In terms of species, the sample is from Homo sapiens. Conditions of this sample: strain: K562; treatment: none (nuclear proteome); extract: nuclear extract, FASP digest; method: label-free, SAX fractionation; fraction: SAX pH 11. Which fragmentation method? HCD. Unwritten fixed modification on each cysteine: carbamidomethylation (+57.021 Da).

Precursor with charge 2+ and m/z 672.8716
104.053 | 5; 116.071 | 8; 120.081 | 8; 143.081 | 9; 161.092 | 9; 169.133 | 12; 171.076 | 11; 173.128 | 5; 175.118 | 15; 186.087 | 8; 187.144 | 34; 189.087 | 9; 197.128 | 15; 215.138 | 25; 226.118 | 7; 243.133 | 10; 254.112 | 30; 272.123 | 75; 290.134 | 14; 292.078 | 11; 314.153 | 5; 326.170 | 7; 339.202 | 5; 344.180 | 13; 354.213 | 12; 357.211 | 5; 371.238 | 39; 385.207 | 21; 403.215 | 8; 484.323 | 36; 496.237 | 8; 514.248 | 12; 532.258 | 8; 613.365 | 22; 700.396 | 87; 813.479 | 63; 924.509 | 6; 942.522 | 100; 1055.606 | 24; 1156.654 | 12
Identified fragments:
- 175.12: y1
- 371.24: y3
- 484.32: y4
- 613.37: y5
- 700.40: y6
- 813.48: y7
- 942.52: y8
- 1055.61: y9
- 1156.65: y10
- 189.09: b2
- 290.13: b3
- 403.22: b4
- 532.26: b5
- 354.21: y3-NH3
- 924.51: y8-H2O
- 171.08: b2-H2O
- 272.12: b3-H2O
- 385.21: b4-H2O
- 514.25: b5-H2O
- 161.09: a2
- 169.13: int(PV-CO)
- 187.14: int(TI-CO)
- 197.13: int(PV)
- 215.14: int(TI)
- 243.13: int(IE)
- 326.17: int(TIE-H2O)
- 344.18: int(TIE)
Best hit: STTIEISELPVR, probability 99%
Modifications: none; Elemental formula: C58H101N15O21; Calculated monoisotopic mass: 1343.7296 Da; Mass error: -0.7 ppm; Intensity explained: 86%; Species: Homo sapiens; Measured neutral mass: 1343.729 Da